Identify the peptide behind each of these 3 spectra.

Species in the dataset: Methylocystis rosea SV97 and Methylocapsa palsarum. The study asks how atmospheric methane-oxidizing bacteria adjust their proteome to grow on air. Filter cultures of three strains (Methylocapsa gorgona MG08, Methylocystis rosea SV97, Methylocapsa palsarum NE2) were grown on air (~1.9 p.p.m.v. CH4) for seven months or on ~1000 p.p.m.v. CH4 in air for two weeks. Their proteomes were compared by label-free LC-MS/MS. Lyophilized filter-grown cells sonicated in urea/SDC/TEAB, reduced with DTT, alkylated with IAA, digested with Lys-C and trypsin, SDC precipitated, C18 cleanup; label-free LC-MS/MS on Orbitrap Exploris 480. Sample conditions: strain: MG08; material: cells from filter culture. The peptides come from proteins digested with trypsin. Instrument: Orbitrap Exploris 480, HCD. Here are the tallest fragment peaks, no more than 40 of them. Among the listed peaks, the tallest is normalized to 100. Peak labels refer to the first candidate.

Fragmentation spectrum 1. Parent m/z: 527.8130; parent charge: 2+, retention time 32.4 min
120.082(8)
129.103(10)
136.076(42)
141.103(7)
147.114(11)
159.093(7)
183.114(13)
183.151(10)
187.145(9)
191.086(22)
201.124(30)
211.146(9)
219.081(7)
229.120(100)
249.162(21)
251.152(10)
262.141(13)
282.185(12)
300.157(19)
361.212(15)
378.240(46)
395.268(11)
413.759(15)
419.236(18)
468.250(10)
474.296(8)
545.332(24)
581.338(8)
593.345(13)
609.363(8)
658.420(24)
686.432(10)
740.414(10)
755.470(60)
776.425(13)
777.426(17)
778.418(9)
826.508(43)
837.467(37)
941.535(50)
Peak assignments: 147.11 = y1, 262.14 = y2, 361.21 = y3, 474.30 = y4, 545.33 = y5, 658.42 = y6, 755.47 = y7, 378.24 = y7 2+, 826.51 = y8, 413.76 = y8 2+, 941.54 = y9, 229.12 = b2, 300.16 = b3, 581.34 = b6, 129.10 = y1-H2O, 201.12 = a2, 183.15 = internal-PL-CO, 211.15 = internal-PL, 282.19 = internal-APL, 395.27 = internal-PLAI, 609.36 = internal-PLAIVD
Candidate: IDAPLAIVDK (secure, 99%)
Chemical formula: C48H83N11O15
Calculated mass: 1053.6070 Da

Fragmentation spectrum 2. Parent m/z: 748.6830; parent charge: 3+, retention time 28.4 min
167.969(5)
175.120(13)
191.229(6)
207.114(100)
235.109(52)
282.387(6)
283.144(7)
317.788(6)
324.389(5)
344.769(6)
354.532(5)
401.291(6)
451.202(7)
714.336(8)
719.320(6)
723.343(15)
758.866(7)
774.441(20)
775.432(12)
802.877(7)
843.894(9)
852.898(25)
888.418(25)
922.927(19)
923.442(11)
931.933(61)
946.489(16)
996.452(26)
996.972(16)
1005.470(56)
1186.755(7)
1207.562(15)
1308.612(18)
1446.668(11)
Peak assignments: 175.12 = y1, 401.29 = y3, 774.44 = y7, 946.49 = y9, 1207.56 = y11, 1308.61 = y12, 723.34 = y13 2+, 758.87 = y14 2+, 852.90 = y16 2+, 888.42 = y17 2+, 931.93 = y18 2+, 1005.47 = y19 2+, 235.11 = b2, 714.34 = y13-H2O 2+, 843.89 = y16-H2O 2+, 922.93 = y18-H2O 2+, 451.20 = b4-H2O, 207.11 = a2
Candidate: AYFSATSAHTC(cam)TGDGNAMLLR (secure, 99%)
Chemical formula: C94H146N28O32S2
Calculated mass: 2243.0099 Da
From protein: Succinate dehydrogenase flavoprotein subunit (SAMN05444581_11848, A0A1I4C7C4)
Residues: 227-247

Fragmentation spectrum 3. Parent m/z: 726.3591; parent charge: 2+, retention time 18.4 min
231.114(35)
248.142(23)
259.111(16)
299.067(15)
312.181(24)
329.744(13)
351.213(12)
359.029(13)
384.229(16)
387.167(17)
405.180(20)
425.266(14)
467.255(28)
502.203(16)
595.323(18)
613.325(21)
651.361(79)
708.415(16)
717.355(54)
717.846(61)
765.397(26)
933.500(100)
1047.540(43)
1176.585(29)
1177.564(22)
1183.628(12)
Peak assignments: 312.18 = y2, 425.27 = y3, 651.36 = y5, 765.40 = y6, 933.50 = y8, 467.26 = y8 2+, 1047.54 = y9, 1176.59 = y10, 405.18 = b3, 259.11 = b2-NH3, 387.17 = b3-H2O, 502.20 = b4-NH3, 248.14 = a2, 717.36 = prec-H2O 2+, 717.85 = prec-NH3 2+
Candidate: QFENPANPEIHR (secure, 98%)
Chemical formula: C63H94N20O20
Calculated mass: 1450.6953 Da
From protein: cysteine synthase (SAMN05444581_10853, A0A1I3ZMD9)
Residues: 167-178